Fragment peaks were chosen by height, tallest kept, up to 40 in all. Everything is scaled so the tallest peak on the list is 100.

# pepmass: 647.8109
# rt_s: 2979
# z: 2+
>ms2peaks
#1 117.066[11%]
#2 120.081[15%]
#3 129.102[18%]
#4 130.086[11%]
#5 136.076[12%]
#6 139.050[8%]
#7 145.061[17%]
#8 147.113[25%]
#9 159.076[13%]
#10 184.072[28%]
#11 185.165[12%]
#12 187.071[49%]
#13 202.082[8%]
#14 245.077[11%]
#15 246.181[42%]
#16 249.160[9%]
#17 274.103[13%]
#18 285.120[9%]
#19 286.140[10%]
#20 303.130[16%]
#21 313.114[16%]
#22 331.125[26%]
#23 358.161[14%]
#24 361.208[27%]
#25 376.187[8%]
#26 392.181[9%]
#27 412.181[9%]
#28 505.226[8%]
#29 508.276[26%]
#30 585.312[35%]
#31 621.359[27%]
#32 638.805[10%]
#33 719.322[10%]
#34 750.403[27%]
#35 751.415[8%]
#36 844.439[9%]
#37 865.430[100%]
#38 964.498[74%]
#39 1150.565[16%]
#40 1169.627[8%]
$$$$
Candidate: GSGEVDELFDVK
Confidence in the match: high
Modified residues: none; Precursor mass error: -1.2 ppm; Explained intensity: 84%; Source protein: Coatomer subunit epsilon (COPE, O14579); Protein's organism: Homo sapiens; Order taken from the database: G1-S2
Ion assignments:
117.07 a2
120.08 Imm-F
129.10 y1-H2O
130.09 y1-NH3
145.06 b2
147.11 y1
159.08 int. GE-CO
184.07 b3-H2O
187.07 int. GE
202.08 b3
245.08 int. DE
246.18 y2
274.10 int. SGE
286.14 int. GEV
303.13 a4
313.11 b4-H2O
331.13 b4
358.16 int. DEL
361.21 y3
376.19 int. LFD
412.18 b5-H2O
505.23 int. DELF
508.28 y4
621.36 y5
638.81 p-H2O 2+
750.40 y6
865.43 y7
964.50 y8
1150.57 y10

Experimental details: The sample material stems from Homo sapiens. Spectra were acquired by HCD fragmentation.